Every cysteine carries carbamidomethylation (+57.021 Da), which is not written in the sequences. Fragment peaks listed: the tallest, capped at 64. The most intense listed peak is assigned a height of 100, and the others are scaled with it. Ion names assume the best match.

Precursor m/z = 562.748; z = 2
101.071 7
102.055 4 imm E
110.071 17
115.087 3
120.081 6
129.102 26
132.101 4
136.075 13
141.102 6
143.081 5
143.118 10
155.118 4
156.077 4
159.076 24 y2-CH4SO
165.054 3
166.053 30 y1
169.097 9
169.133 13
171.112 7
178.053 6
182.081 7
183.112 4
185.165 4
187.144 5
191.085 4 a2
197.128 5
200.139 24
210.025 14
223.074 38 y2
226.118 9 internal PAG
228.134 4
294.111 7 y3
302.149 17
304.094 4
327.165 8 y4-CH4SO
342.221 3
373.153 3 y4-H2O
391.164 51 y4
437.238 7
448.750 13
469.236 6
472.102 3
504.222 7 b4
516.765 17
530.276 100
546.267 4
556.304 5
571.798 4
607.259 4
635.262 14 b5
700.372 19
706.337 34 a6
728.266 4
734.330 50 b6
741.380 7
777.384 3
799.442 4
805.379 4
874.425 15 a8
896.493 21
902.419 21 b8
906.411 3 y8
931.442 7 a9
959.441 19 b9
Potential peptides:
- SMERMVPAGM[Oxidation] - 99%
Chemical formula: C44H77N13O15S3; Calculated mass: 1123.4824 Da; Share of listed intensity explained: 43%; Bond coverage: 7 of 9; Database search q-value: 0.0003; Protein: Heterogeneous nuclear ribonucleoprotein M (HNRNPM, P52272); Neutral mass: 1123.481 Da; Termini: one end was not made by the enzyme; Order not shown by the fragments: S1-M2, E3-R4

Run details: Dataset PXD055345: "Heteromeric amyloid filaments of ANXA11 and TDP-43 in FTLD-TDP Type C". Biological source: Homo sapiens. Conditions of this sample: material: prefrontal cortex, sarkosyl-insoluble filament extract; clinical group: FTLD-TDP type C; extract: sarkosyl-insoluble, chymotrypsin digest; fraction: 2. Protease: chymotrypsin. Spectra were recorded on Q Exactive Plus using HCD fragmentation.